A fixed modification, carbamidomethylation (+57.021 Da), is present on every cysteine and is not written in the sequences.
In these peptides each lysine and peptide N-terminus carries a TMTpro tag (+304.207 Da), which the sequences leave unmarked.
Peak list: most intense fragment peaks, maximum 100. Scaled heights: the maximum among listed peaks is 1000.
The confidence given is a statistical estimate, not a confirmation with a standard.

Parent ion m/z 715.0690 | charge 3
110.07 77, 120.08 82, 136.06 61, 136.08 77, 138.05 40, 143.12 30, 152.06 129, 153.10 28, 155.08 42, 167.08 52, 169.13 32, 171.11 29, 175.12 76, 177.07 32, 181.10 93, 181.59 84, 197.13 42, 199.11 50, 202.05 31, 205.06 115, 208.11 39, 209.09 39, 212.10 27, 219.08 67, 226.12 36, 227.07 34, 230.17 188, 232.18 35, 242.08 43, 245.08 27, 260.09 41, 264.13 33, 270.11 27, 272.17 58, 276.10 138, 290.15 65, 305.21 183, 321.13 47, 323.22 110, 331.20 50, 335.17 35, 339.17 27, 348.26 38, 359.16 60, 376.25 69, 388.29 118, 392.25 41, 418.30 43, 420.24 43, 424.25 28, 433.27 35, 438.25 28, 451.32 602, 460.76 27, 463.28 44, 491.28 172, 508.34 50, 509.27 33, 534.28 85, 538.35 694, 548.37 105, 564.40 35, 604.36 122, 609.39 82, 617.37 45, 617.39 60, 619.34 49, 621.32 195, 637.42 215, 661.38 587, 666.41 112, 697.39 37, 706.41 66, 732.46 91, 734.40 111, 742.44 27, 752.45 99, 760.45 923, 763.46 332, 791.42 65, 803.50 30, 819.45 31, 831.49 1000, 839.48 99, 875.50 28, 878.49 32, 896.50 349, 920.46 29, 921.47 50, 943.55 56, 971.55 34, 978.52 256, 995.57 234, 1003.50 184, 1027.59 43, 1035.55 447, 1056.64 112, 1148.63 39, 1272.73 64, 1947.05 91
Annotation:
451.32  y1 +K
538.35  y2 +S
637.42  y3 +V
752.45  y4 +D
839.48  y5 +S
420.24  y5(2+)
896.50  y6 +G
995.57  y7 +V
376.25  b1 +A
491.28  b2 +D
604.36  b3 +I
661.38  b4 +G
760.45  b5 +V
831.49  b6 +A
978.52  b7 +M(ox)
1035.55  b8 +G
1148.63  b9 +I
878.49  y6-H2O
742.44  b5-H2O
971.55  b8-CH4SO
348.26  a1
463.28  a2
732.46  a5
803.50  a6
143.12  IG-CO internal
171.11  IG internal
177.07  M(ox)G-CO internal
205.06  M(ox)G internal
219.08  AM(ox) internal
242.08  GSD-H2O internal
260.09  GSD internal
276.10  AM(ox)G internal
359.16  VGSD internal
305.21  cleaved tag
Peptide call: ADIGVAM(ox)GIVGSDVSK [confident, 99%]
Formula: C80[13C]14H161N19[15N]4O30S
Error: +0.0 ppm
Share of listed intensity explained: 62%
Cleavages seen: 15 of 15
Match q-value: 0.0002
Protein match: Sodium/potassium-transporting ATPase subunit alpha-1 (Atp1a1, Q8VDN2)
Stretches of unproven order: none

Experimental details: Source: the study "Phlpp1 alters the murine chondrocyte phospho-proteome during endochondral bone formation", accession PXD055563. Taxonomy: Mus musculus. The sample: material: chondrocytes; extract: phosphopeptide enriched (Fe-NTA); fraction: 09. The peptides come from proteins digested with trypsin. For these measurements the instrument was Orbitrap Fusion Lumos.